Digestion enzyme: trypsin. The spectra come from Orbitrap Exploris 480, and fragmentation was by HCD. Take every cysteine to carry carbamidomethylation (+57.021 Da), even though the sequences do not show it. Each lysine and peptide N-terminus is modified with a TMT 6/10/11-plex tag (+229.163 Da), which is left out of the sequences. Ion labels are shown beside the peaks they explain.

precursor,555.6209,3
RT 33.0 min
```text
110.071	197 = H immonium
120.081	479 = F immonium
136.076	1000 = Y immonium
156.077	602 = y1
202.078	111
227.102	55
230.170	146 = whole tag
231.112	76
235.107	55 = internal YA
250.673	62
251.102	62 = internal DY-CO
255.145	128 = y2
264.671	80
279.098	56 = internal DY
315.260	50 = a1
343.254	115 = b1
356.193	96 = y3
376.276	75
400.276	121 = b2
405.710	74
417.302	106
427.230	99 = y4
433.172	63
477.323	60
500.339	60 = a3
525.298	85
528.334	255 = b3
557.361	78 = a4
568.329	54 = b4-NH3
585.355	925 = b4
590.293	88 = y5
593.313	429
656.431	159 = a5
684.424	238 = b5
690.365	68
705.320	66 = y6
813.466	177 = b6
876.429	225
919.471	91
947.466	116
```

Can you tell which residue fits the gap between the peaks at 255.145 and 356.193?
The difference is 101.048, which corresponds to threonine (T), residue mass 101.048.

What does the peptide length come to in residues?
13 residues.

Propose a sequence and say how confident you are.
  IGQGVEFDYATVH: 99%